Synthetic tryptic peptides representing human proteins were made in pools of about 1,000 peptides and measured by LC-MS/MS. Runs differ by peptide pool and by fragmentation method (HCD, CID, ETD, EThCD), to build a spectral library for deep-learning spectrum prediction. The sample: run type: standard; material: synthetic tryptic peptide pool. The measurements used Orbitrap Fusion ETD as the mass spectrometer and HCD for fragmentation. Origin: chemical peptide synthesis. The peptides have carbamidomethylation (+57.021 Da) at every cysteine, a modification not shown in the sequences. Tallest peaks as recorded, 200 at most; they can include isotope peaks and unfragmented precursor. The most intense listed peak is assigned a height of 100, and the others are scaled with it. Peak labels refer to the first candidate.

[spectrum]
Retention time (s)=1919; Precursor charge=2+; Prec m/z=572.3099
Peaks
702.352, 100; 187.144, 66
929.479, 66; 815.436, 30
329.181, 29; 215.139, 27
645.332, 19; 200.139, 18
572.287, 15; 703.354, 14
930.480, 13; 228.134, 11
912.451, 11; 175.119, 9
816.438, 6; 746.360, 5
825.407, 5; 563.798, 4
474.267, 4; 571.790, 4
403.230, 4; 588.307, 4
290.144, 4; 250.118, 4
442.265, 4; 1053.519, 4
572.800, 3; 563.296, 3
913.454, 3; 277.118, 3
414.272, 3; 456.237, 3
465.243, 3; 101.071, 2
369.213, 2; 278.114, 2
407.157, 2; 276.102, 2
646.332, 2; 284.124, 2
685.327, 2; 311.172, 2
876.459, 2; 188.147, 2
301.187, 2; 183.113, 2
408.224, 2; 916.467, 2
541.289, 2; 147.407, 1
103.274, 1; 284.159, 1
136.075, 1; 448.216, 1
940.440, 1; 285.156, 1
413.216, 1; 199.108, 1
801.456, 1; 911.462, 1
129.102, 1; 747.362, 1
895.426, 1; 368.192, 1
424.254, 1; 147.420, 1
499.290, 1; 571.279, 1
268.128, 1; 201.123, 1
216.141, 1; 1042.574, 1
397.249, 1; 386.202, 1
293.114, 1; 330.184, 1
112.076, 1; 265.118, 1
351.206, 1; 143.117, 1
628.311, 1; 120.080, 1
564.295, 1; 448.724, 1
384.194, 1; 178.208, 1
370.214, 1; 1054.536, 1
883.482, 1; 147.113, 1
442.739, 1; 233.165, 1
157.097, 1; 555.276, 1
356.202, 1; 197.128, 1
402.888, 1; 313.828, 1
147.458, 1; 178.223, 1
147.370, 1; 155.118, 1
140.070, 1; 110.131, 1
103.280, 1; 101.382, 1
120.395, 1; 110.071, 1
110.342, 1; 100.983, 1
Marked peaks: 175.119 [y1 +R] | 290.144 [y2 +D] | 403.230 [y3 +L] | 474.267 [y4 +A] | 588.307 [y5 +N] | 645.332 [y6 +G] | 702.352 [y7 +G] | 815.436 [y8 +L] | 408.224 [y8(2+)] | 929.479 [y9 +N] | 465.243 [y9(2+)] | 215.139 [b2 +TL] | 329.181 [b3 +N] | 442.265 [b4 +L] | 499.290 [b5 +G] | 386.202 [y3-NH3] | 685.327 [y7-NH3] | 911.462 [y9-H2O] | 912.451 [y9-NH3] | 456.237 [y9-H2O(2+)] | 197.128 [b2-H2O] | 311.172 [b3-H2O] | 424.254 [b4-H2O] | 187.144 [a2] | 301.187 [a3] | 414.272 [a4] | 563.798 [p-NH3(2+)] | 200.139 [int(LN-CO)] | 228.134 [int(LN)] | 285.156 [int(NLG)] | 188.147 [a2 M+1] | 216.141 [b2 M+1] | 330.184 [b3 M+1] | 564.295 [p-NH3(2+) M+1] | 646.332 [y6 M+1] | 703.354 [y7 M+1] | 816.438 [y8 M+1] | 913.454 [y9-NH3 M+1] | 930.480 [y9 M+1]
Sequences that fit: {"TLNLGGNALDR": "99%"}
Mods: none
Chemical formula: C47H82N16O17
Calculated monoisotopic mass: 1142.6044 Da
Mass error: +0.8 ppm
Matched intensity: 82%
Cleavages seen: 9 of 10
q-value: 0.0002
Measured neutral mass: 1142.605 Da